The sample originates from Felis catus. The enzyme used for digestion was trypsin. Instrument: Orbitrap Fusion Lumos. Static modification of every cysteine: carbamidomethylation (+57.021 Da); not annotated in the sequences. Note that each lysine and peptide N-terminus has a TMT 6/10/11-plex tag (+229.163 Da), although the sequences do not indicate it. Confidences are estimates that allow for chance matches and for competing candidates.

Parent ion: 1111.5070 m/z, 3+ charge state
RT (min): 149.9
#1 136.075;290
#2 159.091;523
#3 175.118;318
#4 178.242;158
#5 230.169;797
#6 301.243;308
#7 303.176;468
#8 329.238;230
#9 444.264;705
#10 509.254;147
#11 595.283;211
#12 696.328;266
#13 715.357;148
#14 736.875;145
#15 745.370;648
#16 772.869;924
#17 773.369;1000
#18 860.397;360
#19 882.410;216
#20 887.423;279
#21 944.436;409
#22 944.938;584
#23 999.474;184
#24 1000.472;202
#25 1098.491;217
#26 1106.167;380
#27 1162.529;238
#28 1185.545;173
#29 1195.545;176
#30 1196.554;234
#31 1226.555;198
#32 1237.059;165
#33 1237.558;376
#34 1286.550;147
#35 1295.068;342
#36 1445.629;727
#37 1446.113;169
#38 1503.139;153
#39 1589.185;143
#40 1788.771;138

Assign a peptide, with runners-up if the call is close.
1) VDWDDRWINDVEDSYGQQWTYEQR (confident)

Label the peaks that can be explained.
* 175.118 = y1 +R
* 303.176 = y2 +Q
* 595.283 = y4 +YE
* 696.328 = y5 +T
* 882.410 = y6 +W
* 1195.545 = y9 +GQQ
* 1445.629 = y11 +SY
* 1788.771 = y14 +VED
* 1237.059 = y19 2+
* 329.238 = b1 +V
* 444.264 = b2 +D
* 745.370 = b4 +WD
* 860.397 = b5 +D
* 715.357 = b9 2+
* 772.869 = b10 2+ +D
* 944.436 = b13 2+ +VED
* 999.474 = b6-NH3
* 1185.545 = b7-NH3
* 301.243 = a1
* 136.075 = Imm-Y
* 159.091 = Imm-W
* 230.169 = intact tag
* 773.369 = b10 2+ iso1
* 944.938 = b13 2+ iso1
* 1000.472 = b6-NH3 iso1
* 1196.554 = y9 iso1
* 1237.558 = y19 2+ iso1

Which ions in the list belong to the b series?
b1, b2, b4, b5, b9, b10 and b13.

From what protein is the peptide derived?
Sodium/potassium-transporting ATPase subunit alpha (ATP1A1, A0ABI8A2Q4), residues 918 to 941.

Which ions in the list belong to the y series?
y1, y2, y4, y5, y6, y9, y11, y14 and y19.